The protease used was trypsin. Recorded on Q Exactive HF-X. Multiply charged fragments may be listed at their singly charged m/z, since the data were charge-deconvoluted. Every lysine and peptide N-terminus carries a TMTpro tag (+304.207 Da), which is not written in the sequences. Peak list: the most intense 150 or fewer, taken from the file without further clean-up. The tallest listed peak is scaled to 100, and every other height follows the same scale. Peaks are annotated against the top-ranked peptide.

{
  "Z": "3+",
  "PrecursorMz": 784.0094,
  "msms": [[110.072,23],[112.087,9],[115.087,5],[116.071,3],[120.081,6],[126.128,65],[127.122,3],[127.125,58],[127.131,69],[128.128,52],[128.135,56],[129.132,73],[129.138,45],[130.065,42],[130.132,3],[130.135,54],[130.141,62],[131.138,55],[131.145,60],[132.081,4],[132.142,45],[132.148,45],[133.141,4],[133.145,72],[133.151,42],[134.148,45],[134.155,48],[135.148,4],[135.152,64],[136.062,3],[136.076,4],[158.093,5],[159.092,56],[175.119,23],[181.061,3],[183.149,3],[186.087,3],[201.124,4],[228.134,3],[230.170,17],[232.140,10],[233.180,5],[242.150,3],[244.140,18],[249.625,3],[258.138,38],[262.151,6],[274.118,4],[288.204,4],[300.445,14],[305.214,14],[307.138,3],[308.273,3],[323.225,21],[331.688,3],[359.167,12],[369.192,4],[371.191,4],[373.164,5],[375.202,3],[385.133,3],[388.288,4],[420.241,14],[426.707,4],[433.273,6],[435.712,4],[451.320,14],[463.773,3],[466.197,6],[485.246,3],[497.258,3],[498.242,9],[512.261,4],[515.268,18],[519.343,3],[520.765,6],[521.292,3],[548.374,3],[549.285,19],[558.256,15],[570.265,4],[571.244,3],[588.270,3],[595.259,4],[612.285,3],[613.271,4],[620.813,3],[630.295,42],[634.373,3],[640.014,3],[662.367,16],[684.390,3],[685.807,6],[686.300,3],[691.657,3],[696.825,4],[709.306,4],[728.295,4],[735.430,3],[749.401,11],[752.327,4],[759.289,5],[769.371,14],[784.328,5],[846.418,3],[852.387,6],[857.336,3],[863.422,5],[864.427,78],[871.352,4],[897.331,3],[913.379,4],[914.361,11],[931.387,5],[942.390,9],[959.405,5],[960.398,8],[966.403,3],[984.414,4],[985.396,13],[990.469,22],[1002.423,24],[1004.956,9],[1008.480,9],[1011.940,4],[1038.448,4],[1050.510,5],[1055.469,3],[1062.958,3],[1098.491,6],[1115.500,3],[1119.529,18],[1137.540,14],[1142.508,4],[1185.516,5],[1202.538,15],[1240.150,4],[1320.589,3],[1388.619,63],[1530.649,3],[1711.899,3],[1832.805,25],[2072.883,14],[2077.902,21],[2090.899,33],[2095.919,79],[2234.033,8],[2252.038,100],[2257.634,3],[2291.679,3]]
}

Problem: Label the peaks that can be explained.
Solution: 175.119 y1 +R, 420.241 b1 +D, 549.285 b2 +E, 662.367 b3 +L, 749.401 b4 +S, 864.427 b5 +D, 1050.510 b6 +W, 1137.540 b7 +S, 1004.956 b15²⁺, 158.093 y1-NH3, 244.140 y2-H3PO4, 359.167 y3-H3PO4, 515.268 y4-H3PO4, 258.138 y4-H3PO4²⁺, 630.295 y5-H3PO4, 373.164 y6-H3PO4²⁺, 931.387 y8-H3PO4, 466.197 y8-H3PO4²⁺, 1002.423 y9-H3PO4, 1115.500 y10-H3PO4, 558.256 y10-H3PO4²⁺, 1202.538 y11-H3PO4, 1388.619 y12-H3PO4, 752.327 y13-H3PO4²⁺, 852.387 y15-H3PO4²⁺, 1832.805 y16-H3PO4, 846.418 b5-H2O, 1119.529 b7-H2O, 521.292 a2, 634.373 a3, 201.124 int(LS), 242.150 int(LAG), 274.118 int(WS), 371.191 int(LAGE), 112.087 imm(R-NH3), 159.092 imm(W), 305.214 cleaved tag, 126.128 tag reporter, 127.122 tag reporter, 127.125 tag reporter, 127.131 tag reporter, 128.128 tag reporter, 128.135 tag reporter, 129.132 tag reporter, 129.138 tag reporter, 130.132 tag reporter, 130.135 tag reporter, 130.141 tag reporter, 131.138 tag reporter, 131.145 tag reporter, 132.142 tag reporter, 132.148 tag reporter, 133.141 tag reporter, 133.145 tag reporter, 133.151 tag reporter, 134.148 tag reporter, 134.155 tag reporter, 135.148 tag reporter, 135.152 tag reporter

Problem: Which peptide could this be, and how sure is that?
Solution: DELSDWSLAGEDDRDS[Phospho]R
Confidence: firm, 99%

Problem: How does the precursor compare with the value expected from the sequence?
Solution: -0.8 ppm, based on a calculated m/z of 784.0100.